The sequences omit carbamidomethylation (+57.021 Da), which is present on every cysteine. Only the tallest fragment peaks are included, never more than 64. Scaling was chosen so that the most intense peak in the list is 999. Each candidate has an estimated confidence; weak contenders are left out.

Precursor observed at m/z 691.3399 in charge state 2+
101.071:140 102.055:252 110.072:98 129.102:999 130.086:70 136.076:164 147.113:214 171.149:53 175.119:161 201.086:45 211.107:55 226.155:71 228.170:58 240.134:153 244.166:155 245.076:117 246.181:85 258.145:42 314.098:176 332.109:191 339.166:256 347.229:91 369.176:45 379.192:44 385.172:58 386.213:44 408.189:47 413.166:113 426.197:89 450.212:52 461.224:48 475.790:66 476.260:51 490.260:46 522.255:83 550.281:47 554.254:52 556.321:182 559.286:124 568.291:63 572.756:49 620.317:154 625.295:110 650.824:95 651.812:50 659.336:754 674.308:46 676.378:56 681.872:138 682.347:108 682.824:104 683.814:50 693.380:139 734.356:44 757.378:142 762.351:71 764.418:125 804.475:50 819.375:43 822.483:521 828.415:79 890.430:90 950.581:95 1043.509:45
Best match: [Gln->pyro-Glu]-QVQSQAHGLQM[Oxidation]R (prob. 99%)
Calculated monoisotopic mass: 1380.6568 Da
Error: +6.1 ppm
Matched intensity: 39%
Source protein: Structural maintenance of chromosomes protein 1A (SMC1A, Q14683)
Position in protein: 700-711
Neutral mass: 1380.665 Da
Fragment assignments: 659.336 precursor-CH4SO^2+, 339.166 b3, 556.321 y5-CH4SO, 175.119 y1, 620.317 y5, 757.378 y6, 101.071 Q immonium, 693.380 y6-CH4SO, 764.418 y7-CH4SO, 625.295 b6, 682.824 precursor-NH3^2+, 110.072 H immonium, 426.197 b4, 522.255 y9^2+, 828.415 y7, 762.351 b7, 211.107 b2, 554.254 b5, 450.212 y3, 408.189 b4-H2O, 1043.509 y9, 386.213 y3-CH4SO, 734.356 a7, 379.192 y6^2+, 819.375 b8

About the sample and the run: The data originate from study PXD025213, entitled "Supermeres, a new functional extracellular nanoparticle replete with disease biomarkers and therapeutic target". Species: Homo sapiens. Proteins were subjected to digestion with trypsin. Fragment spectra were generated by HCD and measured on Q Exactive Plus.